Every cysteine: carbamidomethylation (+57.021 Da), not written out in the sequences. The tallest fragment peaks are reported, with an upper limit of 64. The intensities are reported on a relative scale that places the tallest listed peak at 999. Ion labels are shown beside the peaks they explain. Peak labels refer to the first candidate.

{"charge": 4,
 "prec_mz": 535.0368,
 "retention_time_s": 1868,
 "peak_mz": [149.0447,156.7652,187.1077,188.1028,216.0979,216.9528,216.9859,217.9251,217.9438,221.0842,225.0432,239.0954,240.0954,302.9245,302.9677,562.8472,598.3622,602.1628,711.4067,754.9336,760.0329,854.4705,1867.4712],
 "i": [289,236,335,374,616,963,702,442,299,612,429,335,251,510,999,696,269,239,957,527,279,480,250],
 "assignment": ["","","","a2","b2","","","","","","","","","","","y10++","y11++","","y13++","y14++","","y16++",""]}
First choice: NTDVAQSPEAPKQEAPAKKK
ID confidence: good, 90%
Close rivals: none close
Modified residues: none
Calculated mass: 2136.1175 Da
Explained intensity: 35%
Organism: Homo sapiens
Observed mass: 2136.118 Da
Residues the ladder does not order: N1-T2, D3-V4, A5-Q6, P8-E9, P11-K20

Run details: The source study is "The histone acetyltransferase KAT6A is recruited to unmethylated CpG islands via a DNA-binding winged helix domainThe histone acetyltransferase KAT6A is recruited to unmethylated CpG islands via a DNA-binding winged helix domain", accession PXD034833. The biological source of the sample is Homo sapiens. The sample: strain: HEK293; material: cells; extract: FLAG immunoprecipitation. Protein digestion was performed with trypsin. MS2 spectra: HCD, acquired on Q Exactive HF.